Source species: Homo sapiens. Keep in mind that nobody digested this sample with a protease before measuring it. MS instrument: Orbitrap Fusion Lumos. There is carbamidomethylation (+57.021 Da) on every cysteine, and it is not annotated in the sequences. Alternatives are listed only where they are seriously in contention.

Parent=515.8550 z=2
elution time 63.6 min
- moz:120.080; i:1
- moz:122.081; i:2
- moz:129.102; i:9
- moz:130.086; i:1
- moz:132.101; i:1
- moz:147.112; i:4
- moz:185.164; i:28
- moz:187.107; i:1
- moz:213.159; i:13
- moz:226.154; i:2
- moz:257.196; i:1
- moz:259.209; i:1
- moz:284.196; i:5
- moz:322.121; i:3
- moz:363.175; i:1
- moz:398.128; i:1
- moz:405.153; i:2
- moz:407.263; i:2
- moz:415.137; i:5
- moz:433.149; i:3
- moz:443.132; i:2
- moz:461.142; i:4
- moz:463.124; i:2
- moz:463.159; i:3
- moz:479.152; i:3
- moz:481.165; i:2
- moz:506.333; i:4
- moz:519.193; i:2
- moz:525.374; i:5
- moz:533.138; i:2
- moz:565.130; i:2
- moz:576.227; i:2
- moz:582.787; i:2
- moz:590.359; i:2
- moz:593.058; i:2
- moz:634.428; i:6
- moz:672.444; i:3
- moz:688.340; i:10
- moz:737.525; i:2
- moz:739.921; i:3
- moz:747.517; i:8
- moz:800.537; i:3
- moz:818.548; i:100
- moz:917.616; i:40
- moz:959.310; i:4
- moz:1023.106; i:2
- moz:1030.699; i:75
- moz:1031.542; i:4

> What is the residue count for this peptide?
Its length is 9 residues.

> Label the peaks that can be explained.
y1 +K 147.11
y3 +LF 407.26
y4 +V 506.33
y5 +K 634.43
y6 +L 747.52
y7 +A 818.55
y8 +V 917.62
b2 +IV 213.16
b3 +A 284.20
b5 +LK 525.37
b7 +VL 737.53
y1-H2O 129.10
y1-NH3 130.09
a2 185.16
parent 1030.70
Imm-F 120.08

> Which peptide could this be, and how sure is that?
IVALKVLFK
Estimated confidence: secure, 99%